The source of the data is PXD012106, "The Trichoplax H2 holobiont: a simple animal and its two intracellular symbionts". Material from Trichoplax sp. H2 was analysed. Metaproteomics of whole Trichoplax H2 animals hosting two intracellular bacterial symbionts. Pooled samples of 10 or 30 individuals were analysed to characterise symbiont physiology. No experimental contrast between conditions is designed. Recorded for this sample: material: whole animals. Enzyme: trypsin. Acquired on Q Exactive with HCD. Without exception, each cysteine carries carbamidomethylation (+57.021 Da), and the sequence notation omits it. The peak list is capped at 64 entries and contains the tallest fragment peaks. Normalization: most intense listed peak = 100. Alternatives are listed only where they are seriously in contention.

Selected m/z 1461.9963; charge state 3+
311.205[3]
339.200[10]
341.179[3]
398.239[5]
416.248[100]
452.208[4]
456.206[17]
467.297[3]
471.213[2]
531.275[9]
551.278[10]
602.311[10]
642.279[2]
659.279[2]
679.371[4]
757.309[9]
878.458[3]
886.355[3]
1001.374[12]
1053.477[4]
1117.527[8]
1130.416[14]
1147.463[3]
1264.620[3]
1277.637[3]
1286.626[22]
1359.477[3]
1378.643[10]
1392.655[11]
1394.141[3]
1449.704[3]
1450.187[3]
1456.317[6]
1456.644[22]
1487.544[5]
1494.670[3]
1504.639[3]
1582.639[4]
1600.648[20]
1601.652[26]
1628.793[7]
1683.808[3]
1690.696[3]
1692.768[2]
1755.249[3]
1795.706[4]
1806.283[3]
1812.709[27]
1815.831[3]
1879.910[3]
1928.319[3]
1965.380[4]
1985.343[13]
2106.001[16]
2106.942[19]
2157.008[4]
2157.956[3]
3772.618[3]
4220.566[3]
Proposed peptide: KPDDWDEDEPMEIPDPAAVKPESWLDDEQQYIADPTAK - highly likely, 90%
Mods: none; Chemical formula: C193H283N45O70S; Theoretical neutral mass: 4382.9689 Da; Precursor mass error: -0.4 ppm; Matched intensity: 75%; Bonds covered: 17 of 37; Protein match: Calnexin (TRIADDRAFT_50321, B3RYH9); Residues: 223-260; Measured neutral mass: 4382.967 Da; Order not fixed by the main ion series: K1-D3, P10-E12, P14-D15, P16-V19, P21-D26, D27-Q30, Y31-I32, P35-K38
Interpreted peaks: 339.200: internal PAAV, 341.179: b3+, 398.239: y4-H2O+, 416.248: y4+, 452.208: internal PDPAA, 456.206: b4+, 467.297: internal PAAVK, 531.275: y5+, 551.278: internal PDPAAV, 602.311: y6+, 642.279: b5+, 757.309: b6+, 878.458: y8+, 886.355: b7+, 1001.374: b8+, 1053.477: y18++, 1117.527: y19++, 1130.416: b9+, 1277.637: y23-H2O++, 1286.626: y23++, 1378.643: y12+, 1392.655: y25++, 1456.317: precursor-NH3+++, 1456.644: precursor-NH3+++ isotope, 1487.544: b12+, 1494.670: b26-H2O++, 1582.639: b13-H2O+, 1600.648: b13+, 1601.652: b13+ isotope, 1683.808: y30-NH3++, 1795.706: b15-NH3+, 1812.709: b15+